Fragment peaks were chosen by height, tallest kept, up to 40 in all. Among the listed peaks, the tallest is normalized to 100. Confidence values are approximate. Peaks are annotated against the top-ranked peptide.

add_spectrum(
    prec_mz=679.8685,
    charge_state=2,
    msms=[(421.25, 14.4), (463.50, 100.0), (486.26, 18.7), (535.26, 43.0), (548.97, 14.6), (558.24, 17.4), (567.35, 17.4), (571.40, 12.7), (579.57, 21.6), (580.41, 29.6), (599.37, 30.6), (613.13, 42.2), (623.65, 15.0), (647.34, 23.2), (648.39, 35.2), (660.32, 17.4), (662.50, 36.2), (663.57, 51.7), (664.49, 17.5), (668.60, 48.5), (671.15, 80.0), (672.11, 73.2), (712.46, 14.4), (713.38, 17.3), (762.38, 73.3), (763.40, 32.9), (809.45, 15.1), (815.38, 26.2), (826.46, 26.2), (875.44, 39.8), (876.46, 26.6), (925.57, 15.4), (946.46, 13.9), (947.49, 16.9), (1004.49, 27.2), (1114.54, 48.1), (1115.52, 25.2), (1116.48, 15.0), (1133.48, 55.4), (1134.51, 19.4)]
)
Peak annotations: 647.34 (y6), 762.38 (y7), 875.44 (y8), 946.46 (y9), 712.46 (b7), 486.26 (y4-NH3), 671.15 (precursor-H2O++), 763.40 (y7 isotope), 876.46 (y8 isotope)
Best hit: TVVIAIDGSEQAR 0.90
Mods: none
Molecular formula: C57H99N17O21
Theoretical neutral mass: 1357.7201 Da
Mass error: +1.7 ppm
Intensity explained: 25%
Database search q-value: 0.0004
From protein: UspA domain-containing protein (CGI_10025135, K1RXH3)
Species: Magallana gigas
Precursor neutral mass: 1357.722 Da
Order not fixed by the main ion series: T1-I4, G8-R13

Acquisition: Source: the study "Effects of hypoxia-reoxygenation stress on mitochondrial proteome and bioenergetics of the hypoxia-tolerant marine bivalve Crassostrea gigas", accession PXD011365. Sampled organism(s): Magallana gigas. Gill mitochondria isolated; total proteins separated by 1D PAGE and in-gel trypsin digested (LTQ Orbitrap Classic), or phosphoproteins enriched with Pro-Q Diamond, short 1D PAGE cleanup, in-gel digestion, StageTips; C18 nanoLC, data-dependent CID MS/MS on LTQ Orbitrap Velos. Recorded for this sample: material: gill mitochondria; extract: phosphoprotein-enriched mitochondrial proteins. The proteins underwent trypsin digestion. Low-resolution MS/MS; allow 0.5 m/z on fragment masses.